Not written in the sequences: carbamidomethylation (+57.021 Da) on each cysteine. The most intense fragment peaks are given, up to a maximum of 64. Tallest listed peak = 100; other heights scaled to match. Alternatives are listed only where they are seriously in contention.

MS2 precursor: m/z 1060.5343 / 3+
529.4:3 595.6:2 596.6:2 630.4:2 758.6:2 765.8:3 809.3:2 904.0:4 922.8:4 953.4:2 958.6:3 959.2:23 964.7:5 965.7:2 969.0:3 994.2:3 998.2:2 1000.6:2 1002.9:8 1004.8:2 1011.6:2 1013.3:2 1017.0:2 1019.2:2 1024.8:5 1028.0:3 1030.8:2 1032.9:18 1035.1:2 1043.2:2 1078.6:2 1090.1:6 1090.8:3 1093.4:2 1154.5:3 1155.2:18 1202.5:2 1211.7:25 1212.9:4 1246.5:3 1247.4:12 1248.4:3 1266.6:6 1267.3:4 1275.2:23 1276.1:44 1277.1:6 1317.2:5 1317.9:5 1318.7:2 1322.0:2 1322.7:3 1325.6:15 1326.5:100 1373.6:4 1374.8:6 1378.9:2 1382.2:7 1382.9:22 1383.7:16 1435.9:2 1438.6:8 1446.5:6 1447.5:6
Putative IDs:
#1 SSIQITGALEDQMNQLKQYEHNIINYK via the M+1 peak (weak)
#2 SSIQITGALEDQMNQLKQ[Deamidated]YEHNIINYK (very weak)
#3 SSIQITGALEDQMNQLKQYEHN[Deamidated]IINYK (very weak)
Ions assigned for the first candidate: 1032.9 y(16)^2+, 1090.1 y(17)^2+, 1154.5 y(18)^2+, 1275.2 y(21)^2+, 1325.6 y(22)^2+, 1382.2 y(23)^2+, 1446.5 y(24)^2+, 529.4 b(5), 630.4 b(6), 758.6 b(8), 1000.6 b(10), 1374.8 b(13)

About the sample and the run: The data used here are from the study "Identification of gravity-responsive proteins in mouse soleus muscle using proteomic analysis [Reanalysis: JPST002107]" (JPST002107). Sample origin: Mus musculus. Proteolysis: trypsin. Precursors were fragmented using CID; instrument: LTQ Orbitrap Elite. Fragments were measured at unit resolution, so match them within 0.5 m/z.